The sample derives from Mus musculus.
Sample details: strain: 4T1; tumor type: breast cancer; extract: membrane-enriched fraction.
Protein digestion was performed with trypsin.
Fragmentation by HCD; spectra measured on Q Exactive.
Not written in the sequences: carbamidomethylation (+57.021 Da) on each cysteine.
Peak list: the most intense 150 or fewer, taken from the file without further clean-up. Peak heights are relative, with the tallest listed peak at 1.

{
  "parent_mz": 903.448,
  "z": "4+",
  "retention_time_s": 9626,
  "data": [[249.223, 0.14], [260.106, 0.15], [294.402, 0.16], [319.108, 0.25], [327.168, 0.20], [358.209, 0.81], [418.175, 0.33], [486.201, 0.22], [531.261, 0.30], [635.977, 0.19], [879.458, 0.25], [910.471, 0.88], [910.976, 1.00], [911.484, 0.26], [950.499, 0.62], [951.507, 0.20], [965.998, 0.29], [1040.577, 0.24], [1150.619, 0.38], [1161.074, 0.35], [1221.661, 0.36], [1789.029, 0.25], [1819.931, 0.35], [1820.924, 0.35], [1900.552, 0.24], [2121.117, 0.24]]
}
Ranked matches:
#1 SACVLVSDMLGSATGDVQPAMDAIASLAAAELHPGGK - 90%
Mods: only the fixed ones; Molecular formula: C152H252N42O53S3; Calculated mass: 3609.7477 Da; Intensity explained: 78%; Bonds covered: 9 of 36; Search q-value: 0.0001; Organism: Mus musculus; Observed mass: 3609.763 Da
Assigned peaks:
- CV internal, 260.106
- b3+, 319.108
- y4+, 358.209
- b4+, 418.175
- PAMDA internal, 486.201
- b5+, 531.261
- y9+, 879.458
- y19++, 910.471
- y19++ isotope, 910.976
- y19++ 2nd isotope, 911.484
- y10+, 950.499
- y10+ isotope, 951.507
- y20-NH3++, 965.998
- y12+, 1150.619
- y13+, 1221.661
- y19+, 1819.931
- y19+ isotope, 1820.924